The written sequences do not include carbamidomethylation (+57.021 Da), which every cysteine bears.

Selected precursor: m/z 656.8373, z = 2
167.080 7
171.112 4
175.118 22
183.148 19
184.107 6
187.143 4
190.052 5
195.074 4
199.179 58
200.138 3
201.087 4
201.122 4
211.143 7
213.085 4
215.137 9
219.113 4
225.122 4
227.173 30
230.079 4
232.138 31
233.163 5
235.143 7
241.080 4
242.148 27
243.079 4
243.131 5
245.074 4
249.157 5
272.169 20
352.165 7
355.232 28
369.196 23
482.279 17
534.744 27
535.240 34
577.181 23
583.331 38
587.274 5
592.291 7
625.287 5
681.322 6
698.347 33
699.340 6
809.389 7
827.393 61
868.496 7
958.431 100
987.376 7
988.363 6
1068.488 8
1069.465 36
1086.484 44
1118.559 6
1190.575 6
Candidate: LLQMEDTLHGR [high]
Elemental formula: C55H93N17O18S
Calculated monoisotopic mass: 1311.6605 Da
Intensity explained: 76%
Cleavages seen: 9 of 10
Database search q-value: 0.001
Order not shown by the fragments: none
Fragment matches: 175.118 y1; 232.138 y2; 369.196 y3; 482.279 y4; 583.331 y5; 698.347 y6; 827.393 y7; 958.431 y8; 1086.484 y9; 227.173 b2; 355.232 b3; 681.322 y6-NH3; 809.389 y7-H2O; 1068.488 y9-H2O; 1069.465 y9-NH3; 534.744 y9-H2O++; 535.240 y9-NH3++; 199.179 a2; 187.143 int(TL-CO); 215.137 int(TL); 242.148 int(LQ); 245.074 int(ED)

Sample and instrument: The peptides result from digestion with trypsin. Measured on Q Exactive.